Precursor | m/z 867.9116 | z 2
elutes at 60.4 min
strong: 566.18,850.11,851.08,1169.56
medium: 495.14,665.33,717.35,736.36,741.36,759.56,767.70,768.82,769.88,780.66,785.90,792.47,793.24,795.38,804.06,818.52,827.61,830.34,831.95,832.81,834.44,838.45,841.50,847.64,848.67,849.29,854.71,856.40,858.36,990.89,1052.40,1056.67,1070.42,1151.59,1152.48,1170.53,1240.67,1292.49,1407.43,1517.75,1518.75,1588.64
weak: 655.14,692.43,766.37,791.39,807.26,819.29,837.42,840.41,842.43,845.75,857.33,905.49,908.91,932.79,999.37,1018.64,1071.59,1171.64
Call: ITIDPDDQTAVANYAQ, probability 99%
Modified residues: none
Molecular formula: C74H115N19O29
Theoretical neutral mass: 1733.8108 Da
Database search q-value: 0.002
Order not shown by the fragments: I1-I3, P5-Q8, N13-Y14
Assignments:
495.14  y(4)
566.18  y(5)
665.33  y(6)
736.36  y(7)
837.42  y(8)
1292.49  y(12)
1407.43  y(13)
999.37  b(9)
1070.42  b(10)
1169.56  b(11)
1240.67  b(12)
1517.75  b(14)
1588.64  b(15)
1052.40  b(10)-18
1151.59  b(11)-18
1071.59  b(10) iso1
1170.53  b(11) iso1
1518.75  b(14) iso1

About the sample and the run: The proteins were cleaved with trypsin. The fragments were produced by CID. Fragment tolerance: 0.5 m/z.